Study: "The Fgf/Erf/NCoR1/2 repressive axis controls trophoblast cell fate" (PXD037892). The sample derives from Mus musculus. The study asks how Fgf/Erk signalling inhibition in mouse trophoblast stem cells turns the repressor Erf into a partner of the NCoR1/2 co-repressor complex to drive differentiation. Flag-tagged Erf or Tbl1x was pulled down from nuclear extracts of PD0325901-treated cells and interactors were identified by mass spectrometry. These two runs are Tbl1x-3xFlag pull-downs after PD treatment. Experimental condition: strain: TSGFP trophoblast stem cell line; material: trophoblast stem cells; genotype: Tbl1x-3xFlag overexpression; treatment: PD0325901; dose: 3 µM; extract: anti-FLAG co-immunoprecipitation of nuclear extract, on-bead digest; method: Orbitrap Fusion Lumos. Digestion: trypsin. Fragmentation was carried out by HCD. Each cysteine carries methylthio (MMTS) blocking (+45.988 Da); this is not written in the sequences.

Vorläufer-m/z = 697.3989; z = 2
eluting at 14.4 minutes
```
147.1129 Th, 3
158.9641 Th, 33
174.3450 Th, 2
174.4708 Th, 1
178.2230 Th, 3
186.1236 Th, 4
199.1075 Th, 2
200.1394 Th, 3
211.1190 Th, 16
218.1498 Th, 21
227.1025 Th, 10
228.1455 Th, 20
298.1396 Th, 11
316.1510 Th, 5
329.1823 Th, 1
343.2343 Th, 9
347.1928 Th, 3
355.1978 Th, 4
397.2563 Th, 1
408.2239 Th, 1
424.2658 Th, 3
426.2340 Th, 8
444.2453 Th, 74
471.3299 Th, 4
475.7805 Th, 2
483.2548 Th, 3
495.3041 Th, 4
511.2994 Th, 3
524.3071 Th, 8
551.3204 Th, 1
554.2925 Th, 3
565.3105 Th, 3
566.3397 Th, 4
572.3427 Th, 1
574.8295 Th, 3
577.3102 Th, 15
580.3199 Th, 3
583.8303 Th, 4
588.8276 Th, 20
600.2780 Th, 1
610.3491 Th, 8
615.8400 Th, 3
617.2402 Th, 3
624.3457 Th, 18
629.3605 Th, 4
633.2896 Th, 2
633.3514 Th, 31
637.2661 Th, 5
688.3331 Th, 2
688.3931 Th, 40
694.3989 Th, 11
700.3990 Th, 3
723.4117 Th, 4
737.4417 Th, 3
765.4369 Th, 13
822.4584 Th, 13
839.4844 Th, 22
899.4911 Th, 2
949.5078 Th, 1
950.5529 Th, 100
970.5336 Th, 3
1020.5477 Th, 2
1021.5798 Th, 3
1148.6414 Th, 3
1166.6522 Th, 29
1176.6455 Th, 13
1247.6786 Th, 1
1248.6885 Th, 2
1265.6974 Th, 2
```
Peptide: ARPVAAQAGKPEAK
Chance of being right: 0.99
Modified residues: none
Elemental formula: C60H104N20O18
Calculated mass: 1392.7837 Da
Explained intensity: 73%
Backbone bonds with an ion: 11 of 13
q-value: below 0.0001
Protein match: Treacle protein (Tcof1, O08784)
Taxon: Mus musculus
Order taken from the database: A1-R2, P3-V4
Marked peaks:
b10: 950.5529
y4: 444.2453
precursor-H2O(2+): 688.3931
y12: 1166.6522
y2: 218.1498
b2: 228.1455
b12(2+): 588.8276
b13(2+): 624.3457
b2-NH3: 211.1190
b9: 822.4584
b8: 765.4369
b12: 1176.6455
PEA internal: 298.1396
b7: 694.3989
PE internal: 227.1025
y4-H2O: 426.2340
b11(2+): 524.3071
KPE internal: 355.1978
y6: 629.3605
y12(2+): 583.8303
b6: 566.3397
b5: 495.3041
GK internal: 186.1236
y10: 970.5336
y7: 700.3990
a8: 737.4417
b12-NH3(2+): 580.3199
y1: 147.1129
y3: 347.1928
y12-H2O: 1148.6414
b4: 424.2658
y12-H2O(2+): 574.8295
y2-H2O: 200.1394
b10(2+): 475.7805
y9: 899.4911
PE-CO internal: 199.1075
y5: 572.3427
b13: 1247.6786
y3-H2O: 329.1823